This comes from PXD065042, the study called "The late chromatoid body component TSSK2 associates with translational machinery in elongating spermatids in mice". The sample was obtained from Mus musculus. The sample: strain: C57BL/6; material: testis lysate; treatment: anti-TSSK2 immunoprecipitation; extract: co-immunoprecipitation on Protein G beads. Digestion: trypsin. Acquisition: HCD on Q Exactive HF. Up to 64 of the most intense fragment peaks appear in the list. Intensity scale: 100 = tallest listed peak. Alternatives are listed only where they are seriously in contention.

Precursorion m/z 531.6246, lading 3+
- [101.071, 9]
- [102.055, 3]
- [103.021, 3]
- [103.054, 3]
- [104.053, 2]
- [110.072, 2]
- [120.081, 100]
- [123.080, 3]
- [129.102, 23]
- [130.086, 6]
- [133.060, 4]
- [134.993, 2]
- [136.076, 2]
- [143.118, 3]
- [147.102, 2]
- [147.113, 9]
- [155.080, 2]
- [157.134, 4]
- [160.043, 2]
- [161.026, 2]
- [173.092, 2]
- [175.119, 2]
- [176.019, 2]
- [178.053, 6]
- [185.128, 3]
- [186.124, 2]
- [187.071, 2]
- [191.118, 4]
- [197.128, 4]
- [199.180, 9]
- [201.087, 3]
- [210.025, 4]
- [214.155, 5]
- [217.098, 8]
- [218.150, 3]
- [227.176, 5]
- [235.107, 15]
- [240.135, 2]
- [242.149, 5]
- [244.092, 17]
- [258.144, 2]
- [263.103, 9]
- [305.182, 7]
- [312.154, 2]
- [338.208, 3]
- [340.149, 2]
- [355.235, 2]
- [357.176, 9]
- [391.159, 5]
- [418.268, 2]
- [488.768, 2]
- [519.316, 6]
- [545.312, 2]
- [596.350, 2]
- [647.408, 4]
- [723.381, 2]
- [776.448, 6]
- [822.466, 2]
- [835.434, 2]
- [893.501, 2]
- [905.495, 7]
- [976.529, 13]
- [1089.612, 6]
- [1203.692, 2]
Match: FDQLLAEEKTISAK
Confidence in the match: confident
Other candidates: none
Elemental formula: C71H117N17O24
Calculated mass: 1591.8457 Da
Error: +3.9 ppm
From protein: Myosin-9 (Myh9, Q8VDD5)
Protein positions: 1446-1459
Taxon: Mus musculus
Residues whose order the peaks leave open: F1-D2
Peak annotations: 101.071: imm Q, 102.055: imm E, 120.081: imm F, 129.102: y1-H2O, 130.086: y1-NH3, 147.113: y1, 157.134: internal-LA-CO, 173.092: internal-AE-CO, 185.128: internal-LA, 199.180: internal-LL-CO, 201.087: internal-AE, 214.155: internal-QL-CO, 218.150: y2, 227.176: internal-LL, 235.107: a2, 240.135: internal-EK-H2O, 242.149: internal-QL, 244.092: internal-DQ, 258.144: internal-EK, 263.103: b2, 305.182: y3, 355.235: internal-QLL, 357.176: internal-DQL, 391.159: b3, 418.268: y4, 488.768: y9^2, 519.316: y5, 545.312: y10^2, 647.408: y6, 776.448: y7, 905.495: y8, 976.529: y9, 1089.612: y10